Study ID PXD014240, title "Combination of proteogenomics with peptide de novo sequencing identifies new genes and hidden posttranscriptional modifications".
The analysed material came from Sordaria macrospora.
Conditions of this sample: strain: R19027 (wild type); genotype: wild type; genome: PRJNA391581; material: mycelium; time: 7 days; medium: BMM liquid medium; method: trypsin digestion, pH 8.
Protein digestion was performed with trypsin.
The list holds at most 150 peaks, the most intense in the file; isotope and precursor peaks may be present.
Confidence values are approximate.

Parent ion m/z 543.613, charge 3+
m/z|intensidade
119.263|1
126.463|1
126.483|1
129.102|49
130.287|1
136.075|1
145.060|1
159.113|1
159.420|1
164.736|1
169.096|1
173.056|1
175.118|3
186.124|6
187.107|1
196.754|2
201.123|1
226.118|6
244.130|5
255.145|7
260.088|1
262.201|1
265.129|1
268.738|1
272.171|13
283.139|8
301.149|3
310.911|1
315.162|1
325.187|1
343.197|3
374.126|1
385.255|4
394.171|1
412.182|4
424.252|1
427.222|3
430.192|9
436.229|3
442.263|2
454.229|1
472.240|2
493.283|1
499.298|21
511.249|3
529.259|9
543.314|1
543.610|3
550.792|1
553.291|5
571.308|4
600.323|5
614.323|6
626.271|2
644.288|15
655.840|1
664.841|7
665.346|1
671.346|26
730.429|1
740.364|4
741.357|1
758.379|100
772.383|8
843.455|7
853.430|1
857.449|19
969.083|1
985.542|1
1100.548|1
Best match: N(+0.98)GKEVDKVSGDNIPR
How sure: near certain, 99%
Modified residues: deamidation on N1
Bonds covered: 13 of 14
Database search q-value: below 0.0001
From protein: PITH domain-containing protein (SMACR_05952, A0A8S8ZSY9)
Residues: 143-157
Protein's organism: Sordaria macrospora
Observed mass: 1627.817 Da
Order taken from the database: N1-G2
Ion assignments: 758.379 [y7+], 671.346 [y6+], 499.298 [y4+], 857.449 [y8+], 644.288 [b6+], 272.171 [y2+], 529.259 [b5+], 430.192 [b4+], 772.383 [b7+], 283.139 [b3-H2O+], 664.841 [y12++], 255.145 [y2-NH3+], 614.323 [y5+], 186.124 [internal-GK], 244.130 [internal-DK], 600.323 [y11++], 740.364 [y7-H2O+], 412.182 [b4-H2O+], 385.255 [y3+], 543.610 [precursor+++], 436.229 [b8++], 175.118 [y1+], 427.222 [b8-H2O++], 511.249 [b5-H2O+], 301.149 [b3+], 343.197 [internal-VDK], 472.240 [internal-KEVD], 626.271 [b6-H2O+], 442.263 [internal-VDKV], 665.346 [y12++ isotope], 550.792 [y10++], 655.840 [y12-H2O++], 145.060 [a2+], 985.542 [y9+], 173.056 [b2+], 741.357 [y7-NH3+], 187.107 [internal-VS], 325.187 [internal-NIP], 260.088 [internal-SGD], 169.096 [internal-VS-H2O], 159.113 [internal-VS-CO]